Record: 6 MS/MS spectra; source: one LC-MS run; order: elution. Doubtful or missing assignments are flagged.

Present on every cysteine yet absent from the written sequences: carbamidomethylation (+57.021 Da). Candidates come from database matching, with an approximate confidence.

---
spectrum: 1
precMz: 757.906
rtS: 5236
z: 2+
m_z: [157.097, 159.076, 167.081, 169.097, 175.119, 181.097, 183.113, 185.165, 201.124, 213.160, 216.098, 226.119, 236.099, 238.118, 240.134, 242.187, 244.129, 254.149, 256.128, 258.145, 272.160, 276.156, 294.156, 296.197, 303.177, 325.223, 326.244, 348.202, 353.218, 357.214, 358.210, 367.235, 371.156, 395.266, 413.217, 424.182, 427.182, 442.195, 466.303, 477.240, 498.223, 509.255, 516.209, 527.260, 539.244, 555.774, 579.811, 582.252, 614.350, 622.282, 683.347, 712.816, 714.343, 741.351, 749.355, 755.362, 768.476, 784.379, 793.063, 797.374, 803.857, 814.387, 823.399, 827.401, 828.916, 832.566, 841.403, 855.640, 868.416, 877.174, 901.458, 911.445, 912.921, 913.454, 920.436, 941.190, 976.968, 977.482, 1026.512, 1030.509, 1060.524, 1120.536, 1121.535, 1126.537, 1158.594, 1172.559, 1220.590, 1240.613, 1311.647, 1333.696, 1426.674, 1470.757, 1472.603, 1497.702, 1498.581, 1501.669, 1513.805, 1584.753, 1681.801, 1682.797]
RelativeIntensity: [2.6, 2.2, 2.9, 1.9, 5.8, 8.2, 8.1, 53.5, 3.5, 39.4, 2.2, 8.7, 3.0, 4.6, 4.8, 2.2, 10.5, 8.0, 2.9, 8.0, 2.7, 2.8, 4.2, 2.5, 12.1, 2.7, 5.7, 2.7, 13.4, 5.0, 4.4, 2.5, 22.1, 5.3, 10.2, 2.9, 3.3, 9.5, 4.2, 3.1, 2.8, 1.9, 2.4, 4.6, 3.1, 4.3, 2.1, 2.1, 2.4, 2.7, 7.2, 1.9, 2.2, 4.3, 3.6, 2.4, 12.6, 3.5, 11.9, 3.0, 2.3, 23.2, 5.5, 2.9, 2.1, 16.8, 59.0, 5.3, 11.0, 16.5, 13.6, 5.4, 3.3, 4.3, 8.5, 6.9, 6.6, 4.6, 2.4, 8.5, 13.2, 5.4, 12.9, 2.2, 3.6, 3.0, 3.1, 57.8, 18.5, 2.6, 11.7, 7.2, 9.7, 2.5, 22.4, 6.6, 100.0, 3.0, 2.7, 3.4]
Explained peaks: nothing assigned
Best match: none found

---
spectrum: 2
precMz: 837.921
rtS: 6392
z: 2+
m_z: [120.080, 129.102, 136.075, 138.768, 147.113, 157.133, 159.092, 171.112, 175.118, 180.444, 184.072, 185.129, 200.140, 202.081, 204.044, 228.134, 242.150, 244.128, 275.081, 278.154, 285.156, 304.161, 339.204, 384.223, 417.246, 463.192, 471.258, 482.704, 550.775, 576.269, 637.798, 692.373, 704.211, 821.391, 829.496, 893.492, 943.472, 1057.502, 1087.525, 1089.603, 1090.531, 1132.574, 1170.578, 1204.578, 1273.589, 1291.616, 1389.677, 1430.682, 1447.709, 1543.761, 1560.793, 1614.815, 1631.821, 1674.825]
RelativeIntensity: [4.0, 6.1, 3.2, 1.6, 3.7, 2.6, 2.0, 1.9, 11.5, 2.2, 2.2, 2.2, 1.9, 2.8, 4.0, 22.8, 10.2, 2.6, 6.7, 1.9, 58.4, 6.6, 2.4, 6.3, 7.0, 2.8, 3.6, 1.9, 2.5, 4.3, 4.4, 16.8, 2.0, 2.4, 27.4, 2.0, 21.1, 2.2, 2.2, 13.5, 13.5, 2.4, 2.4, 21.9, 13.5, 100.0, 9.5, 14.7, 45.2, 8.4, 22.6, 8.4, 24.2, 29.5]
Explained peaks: 175.118 = y1 | 304.161 = y2 | 417.246 = y3 | 692.373 = y5 | 943.472 = y7 | 1090.531 = y8 | 1204.578 = y9 | 1291.616 = y10 | 1447.709 = y12 | 1560.793 = y13 | 228.134 = b2 | 285.156 = b3 | 384.223 = b4 | 471.258 = b5 | 1273.589 = y10-H2O | 637.798 = y10-NH3²⁺ | 1430.682 = y12-NH3 | 1543.761 = y13-NH3 | 200.140 = a2 | 1674.825 = p | 171.112 = internal LG | 184.072 = internal SN-H2O | 202.081 = internal SN | 242.150 = internal QI | 244.128 = internal GVS | 463.192 = internal SNFN | 120.080 = Imm-F
Best match: (carb)-ALGVSNFNHFQIER
Assignment confidence: 85%

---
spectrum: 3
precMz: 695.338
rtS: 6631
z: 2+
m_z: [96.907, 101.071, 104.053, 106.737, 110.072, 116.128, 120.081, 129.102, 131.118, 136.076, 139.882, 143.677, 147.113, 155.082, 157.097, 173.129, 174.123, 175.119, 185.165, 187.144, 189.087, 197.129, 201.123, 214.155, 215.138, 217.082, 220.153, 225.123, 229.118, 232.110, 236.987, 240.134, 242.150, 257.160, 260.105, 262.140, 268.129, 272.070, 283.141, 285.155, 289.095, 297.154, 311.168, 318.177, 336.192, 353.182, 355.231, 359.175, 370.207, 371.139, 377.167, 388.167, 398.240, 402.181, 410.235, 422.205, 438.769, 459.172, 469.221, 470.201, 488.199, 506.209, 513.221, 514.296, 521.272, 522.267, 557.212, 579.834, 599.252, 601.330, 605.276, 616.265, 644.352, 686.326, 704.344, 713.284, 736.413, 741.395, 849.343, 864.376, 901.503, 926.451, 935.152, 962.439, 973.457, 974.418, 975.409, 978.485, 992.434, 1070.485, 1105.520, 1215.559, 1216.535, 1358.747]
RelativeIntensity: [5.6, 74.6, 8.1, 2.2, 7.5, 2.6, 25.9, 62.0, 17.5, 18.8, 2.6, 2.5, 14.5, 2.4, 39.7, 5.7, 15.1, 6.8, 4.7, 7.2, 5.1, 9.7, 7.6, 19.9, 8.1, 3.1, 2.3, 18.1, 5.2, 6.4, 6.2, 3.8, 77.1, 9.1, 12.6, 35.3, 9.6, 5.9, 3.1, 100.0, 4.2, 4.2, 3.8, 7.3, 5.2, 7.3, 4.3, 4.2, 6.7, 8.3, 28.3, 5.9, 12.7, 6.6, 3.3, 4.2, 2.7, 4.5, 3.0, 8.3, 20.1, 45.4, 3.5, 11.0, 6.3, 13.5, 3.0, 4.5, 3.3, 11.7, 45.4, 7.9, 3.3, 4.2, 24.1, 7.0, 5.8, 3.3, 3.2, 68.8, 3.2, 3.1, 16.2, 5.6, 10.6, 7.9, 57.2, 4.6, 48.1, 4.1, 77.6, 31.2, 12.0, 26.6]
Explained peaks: 147.113 = y1 | 262.140 = y2 | 377.167 = y3 | 506.209 = y4 | 605.276 = y5 | 704.344 = y6 | 864.376 = y7 | 992.434 = y8 | 1105.520 = y9 | 157.097 = b1 | 285.155 = b2 | 398.240 = b3 | 686.326 = b5 | 488.199 = y4-H2O | 974.418 = y8-H2O | 975.409 = y8-NH3 | 1215.559 = y10-H2O | 268.129 = b2-NH3 | 129.102 = a1 | 257.160 = a2 | 201.123 = internal VE-CO | 214.155 = internal QI-CO | 229.118 = internal VE | 232.110 = internal CV-CO | 242.150 = internal QI | 260.105 = internal CV | 289.095 = internal QC | 359.175 = internal CVV | 370.207 = internal QIQ | 388.167 = internal QCV | 402.181 = internal IQC | 459.172 = internal VEDD | 101.071 = Imm-Q
Best match: (carb)-LQIQCVVEDDK
Assignment confidence: 90%

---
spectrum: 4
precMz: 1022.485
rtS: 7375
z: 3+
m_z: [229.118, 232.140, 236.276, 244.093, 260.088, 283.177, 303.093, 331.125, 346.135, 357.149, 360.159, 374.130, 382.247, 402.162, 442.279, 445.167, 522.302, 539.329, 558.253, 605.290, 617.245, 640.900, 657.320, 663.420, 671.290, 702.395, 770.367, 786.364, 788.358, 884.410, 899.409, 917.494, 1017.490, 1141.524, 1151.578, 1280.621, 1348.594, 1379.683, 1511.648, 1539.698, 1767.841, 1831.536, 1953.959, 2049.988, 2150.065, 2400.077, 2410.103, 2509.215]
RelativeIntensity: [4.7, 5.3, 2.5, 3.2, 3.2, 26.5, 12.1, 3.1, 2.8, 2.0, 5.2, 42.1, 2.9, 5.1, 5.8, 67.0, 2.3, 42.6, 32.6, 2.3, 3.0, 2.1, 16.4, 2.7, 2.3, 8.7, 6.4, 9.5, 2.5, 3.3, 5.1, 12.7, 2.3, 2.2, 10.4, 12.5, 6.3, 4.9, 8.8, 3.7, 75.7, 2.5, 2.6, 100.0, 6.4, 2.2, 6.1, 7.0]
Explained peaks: 232.140 = y2 | 442.279 = y4 | 539.329 = y5 | 702.395 = y6 | 917.494 = y8 | 1151.578 = y10 | 1280.621 = y11 | 1379.683 = y12 | 1539.698 = y13 | 770.367 = y13²⁺ | 1767.841 = y15 | 884.410 = y15²⁺ | 2049.988 = y18 | 303.093 = b3 | 374.130 = b4 | 445.167 = b5 | 558.253 = b6 | 657.320 = b7 | 786.364 = b8 | 522.302 = y5-NH3 | 346.135 = a4 | 229.118 = internal VE | 244.093 = internal GDA | 283.177 = internal PGK | 360.159 = internal VEM | 382.247 = internal VPGK | 617.245 = internal PMCVE
Best match: (carb)-SGDAAIVEMVPGKPMCVESFSQYPPLGR
Assignment confidence: 90%

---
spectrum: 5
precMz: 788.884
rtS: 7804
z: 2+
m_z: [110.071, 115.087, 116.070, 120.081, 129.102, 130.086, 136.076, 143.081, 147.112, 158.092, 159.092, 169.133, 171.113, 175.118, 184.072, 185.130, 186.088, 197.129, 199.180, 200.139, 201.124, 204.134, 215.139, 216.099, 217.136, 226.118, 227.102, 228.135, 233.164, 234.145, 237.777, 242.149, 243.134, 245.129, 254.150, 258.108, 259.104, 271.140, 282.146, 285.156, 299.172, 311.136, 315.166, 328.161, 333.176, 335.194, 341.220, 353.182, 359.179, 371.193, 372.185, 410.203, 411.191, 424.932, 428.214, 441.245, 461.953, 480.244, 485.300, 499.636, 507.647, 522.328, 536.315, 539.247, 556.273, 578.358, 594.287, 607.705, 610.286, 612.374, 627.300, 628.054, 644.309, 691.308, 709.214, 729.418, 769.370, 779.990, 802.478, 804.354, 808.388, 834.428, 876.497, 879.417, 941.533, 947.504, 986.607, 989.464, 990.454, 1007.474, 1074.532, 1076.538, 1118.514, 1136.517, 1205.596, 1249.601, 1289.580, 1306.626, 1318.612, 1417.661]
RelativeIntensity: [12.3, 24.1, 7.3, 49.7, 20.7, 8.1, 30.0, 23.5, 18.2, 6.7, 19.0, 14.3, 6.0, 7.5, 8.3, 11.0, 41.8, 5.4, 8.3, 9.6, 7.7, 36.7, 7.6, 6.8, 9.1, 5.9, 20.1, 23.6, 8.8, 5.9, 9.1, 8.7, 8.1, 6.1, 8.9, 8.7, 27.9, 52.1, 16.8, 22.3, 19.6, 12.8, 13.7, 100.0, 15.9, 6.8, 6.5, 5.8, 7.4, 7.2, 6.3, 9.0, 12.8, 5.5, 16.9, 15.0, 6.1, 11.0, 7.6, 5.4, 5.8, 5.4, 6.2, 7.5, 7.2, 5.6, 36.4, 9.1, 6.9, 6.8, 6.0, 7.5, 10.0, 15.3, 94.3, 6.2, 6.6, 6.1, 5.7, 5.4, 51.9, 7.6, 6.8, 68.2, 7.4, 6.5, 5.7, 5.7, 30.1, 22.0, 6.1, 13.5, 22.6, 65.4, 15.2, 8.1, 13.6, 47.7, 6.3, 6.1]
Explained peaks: 147.112 = y1 | 204.134 = y2 | 333.176 = y3 | 480.244 = y4 | 594.287 = y5 | 808.388 = y7 | 879.417 = y8 | 1007.474 = y9 | 1136.517 = y10 | 1249.601 = y11 | 1306.626 = y12 | 143.081 = b1 | 271.140 = b2 | 328.161 = b3 | 441.245 = b4 | 129.102 = y1-H2O | 130.086 = y1-NH3 | 315.166 = y3-H2O | 691.308 = y6-H2O | 989.464 = y9-H2O | 990.454 = y9-NH3 | 1118.514 = y10-H2O | 1417.661 = y13-NH3 | 311.136 = b3-NH3 | 115.087 = a1 | 158.092 = internal QG-CO | 171.113 = internal GL | 186.088 = internal QG | 215.139 = internal LE-CO | 243.134 = internal LE | 258.108 = internal EQ | 299.172 = internal QGL | 353.182 = internal LEQ-H2O | 371.193 = internal LEQ | 428.214 = internal QGLE | 120.081 = Imm-F
Best match: (carb)-VQGLEQAVDNFEGK
Assignment confidence: 90%

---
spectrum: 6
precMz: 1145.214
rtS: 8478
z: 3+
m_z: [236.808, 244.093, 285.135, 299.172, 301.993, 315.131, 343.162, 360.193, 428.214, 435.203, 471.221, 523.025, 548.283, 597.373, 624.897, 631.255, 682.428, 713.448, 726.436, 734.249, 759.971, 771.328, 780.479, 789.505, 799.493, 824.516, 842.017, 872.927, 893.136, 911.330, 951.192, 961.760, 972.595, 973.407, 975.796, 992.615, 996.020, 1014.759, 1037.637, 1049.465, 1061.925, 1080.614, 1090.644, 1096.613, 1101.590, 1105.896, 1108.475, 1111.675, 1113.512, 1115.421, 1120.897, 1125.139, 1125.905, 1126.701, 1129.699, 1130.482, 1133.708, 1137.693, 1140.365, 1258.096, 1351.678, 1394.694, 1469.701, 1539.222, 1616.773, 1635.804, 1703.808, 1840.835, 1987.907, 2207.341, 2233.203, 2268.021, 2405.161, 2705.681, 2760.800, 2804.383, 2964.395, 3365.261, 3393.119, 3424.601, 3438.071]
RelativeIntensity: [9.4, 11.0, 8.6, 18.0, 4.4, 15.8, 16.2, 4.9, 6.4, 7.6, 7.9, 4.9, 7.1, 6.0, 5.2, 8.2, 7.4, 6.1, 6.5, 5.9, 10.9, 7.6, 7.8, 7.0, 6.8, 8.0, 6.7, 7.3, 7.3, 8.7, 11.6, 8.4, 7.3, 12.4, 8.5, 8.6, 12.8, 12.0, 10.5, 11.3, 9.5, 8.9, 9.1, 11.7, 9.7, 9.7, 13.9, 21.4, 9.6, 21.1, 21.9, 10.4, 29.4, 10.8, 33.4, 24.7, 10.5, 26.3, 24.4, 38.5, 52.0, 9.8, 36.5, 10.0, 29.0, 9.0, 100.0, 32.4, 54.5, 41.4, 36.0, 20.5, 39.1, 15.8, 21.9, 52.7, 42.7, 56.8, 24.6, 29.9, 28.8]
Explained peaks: 435.203 = y3 | 548.283 = y4 | 1469.701 = y15 | 1616.773 = y16 | 1703.808 = y17 | 1351.678 = y26²⁺ | 343.162 = b3 | 471.221 = b4 | 631.255 = b5 | 1258.096 = y24-NH3²⁺ | 299.172 = internal GLQ | 315.131 = internal ADQ
Best match: (carb)-LADQCTGLQGFLVFHSFGGGTGSGFTSLLMER
Assignment confidence: 40%

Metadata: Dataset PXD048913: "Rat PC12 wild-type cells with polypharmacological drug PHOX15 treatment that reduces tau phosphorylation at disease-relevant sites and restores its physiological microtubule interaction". The sample comes from Rattus norvegicus. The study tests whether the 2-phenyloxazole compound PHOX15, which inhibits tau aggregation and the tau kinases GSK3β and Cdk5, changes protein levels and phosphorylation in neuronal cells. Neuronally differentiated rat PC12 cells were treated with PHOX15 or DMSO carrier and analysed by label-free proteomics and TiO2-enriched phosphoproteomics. Protease used: trypsin. MS/MS acquired on Q Exactive.